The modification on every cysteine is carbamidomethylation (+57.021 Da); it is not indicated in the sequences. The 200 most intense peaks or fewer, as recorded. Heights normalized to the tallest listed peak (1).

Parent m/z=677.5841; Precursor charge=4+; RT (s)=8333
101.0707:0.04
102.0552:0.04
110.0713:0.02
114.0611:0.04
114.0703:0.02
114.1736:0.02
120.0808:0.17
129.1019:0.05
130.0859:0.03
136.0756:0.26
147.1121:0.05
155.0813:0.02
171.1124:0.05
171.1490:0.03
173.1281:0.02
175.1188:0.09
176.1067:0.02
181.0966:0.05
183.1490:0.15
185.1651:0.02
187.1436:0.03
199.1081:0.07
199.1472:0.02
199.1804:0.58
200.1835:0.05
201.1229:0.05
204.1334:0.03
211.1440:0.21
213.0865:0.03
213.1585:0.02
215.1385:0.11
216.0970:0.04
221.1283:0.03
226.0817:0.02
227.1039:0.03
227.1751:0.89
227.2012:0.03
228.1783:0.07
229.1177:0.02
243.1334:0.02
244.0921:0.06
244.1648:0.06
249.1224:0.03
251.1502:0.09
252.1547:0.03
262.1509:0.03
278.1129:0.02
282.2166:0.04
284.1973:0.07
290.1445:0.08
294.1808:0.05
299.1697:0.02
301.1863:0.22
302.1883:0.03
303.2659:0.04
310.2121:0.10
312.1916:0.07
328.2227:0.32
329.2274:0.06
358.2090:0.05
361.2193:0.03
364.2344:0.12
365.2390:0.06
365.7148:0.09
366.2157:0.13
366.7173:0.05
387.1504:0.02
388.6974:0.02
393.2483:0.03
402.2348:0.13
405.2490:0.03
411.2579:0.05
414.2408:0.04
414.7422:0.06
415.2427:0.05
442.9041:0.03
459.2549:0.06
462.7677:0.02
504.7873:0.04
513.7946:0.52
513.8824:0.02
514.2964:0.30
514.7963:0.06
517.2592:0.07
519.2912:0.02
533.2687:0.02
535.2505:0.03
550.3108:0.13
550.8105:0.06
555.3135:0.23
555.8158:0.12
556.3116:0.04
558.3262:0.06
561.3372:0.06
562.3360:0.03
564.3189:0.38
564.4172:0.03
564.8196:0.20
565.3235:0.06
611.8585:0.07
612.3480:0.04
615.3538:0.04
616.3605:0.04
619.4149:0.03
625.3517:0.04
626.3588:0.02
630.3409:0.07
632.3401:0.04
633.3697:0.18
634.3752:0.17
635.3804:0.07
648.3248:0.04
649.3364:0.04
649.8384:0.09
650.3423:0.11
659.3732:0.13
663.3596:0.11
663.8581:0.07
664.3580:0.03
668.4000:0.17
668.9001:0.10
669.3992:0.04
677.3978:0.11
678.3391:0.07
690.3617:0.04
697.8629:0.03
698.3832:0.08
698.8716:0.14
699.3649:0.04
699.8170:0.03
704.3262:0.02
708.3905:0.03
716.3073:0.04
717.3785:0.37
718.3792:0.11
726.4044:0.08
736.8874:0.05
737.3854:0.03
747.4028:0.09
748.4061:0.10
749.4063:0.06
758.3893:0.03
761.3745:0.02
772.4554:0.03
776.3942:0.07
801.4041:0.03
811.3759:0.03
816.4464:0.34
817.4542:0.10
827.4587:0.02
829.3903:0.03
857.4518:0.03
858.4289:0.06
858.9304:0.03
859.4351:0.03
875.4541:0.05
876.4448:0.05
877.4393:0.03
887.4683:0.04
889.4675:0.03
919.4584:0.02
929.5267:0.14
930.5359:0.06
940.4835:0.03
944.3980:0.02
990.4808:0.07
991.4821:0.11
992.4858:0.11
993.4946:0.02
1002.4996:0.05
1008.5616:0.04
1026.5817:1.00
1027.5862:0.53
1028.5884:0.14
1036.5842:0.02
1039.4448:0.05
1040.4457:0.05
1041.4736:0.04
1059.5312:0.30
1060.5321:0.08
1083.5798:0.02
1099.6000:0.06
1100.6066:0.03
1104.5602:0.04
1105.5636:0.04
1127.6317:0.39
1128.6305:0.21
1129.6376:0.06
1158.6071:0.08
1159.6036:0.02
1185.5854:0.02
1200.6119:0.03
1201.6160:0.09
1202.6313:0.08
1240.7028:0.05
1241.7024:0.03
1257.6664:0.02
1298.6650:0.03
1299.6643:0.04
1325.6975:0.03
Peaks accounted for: a1+ at 101.07, imm(E) at 102.06, imm(F) at 120.08, imm(Y) at 136.08, y1+ at 175.12, y2+ at 290.14, y4+ at 533.27, y9++ at 550.31, y9++ isotope at 550.81, y11++ at 663.36, y11++ isotope at 663.86, y11++ 2nd isotope at 664.36, b6+ at 716.31, y12++ at 736.89, y12++ isotope at 737.39, y6+ at 761.37, y13++ at 801.40, b7-H2O+ at 811.38, b7+ at 829.39, y14++ at 858.43, y14++ isotope at 858.93, y14++ 2nd isotope at 859.44, y7+ at 889.47, y9+ at 1099.60, y9+ isotope at 1100.61, y11+ at 1325.70
Best match: QETEVELYNEFPEPIKLDKN[Deamidated]DR
Match probability: 0.30
Measured neutral mass: 2706.307 Da

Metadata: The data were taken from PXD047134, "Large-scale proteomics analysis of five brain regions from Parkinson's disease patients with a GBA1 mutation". Taxon: Homo sapiens. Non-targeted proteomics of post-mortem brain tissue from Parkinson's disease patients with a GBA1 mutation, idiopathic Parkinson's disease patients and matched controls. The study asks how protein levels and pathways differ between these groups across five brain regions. Recorded for this sample: material: brain tissue; clinical group: idiopathic Parkinson's disease. Proteolytic enzyme: trypsin. Instrument = Q Exactive HF; fragmentation = HCD.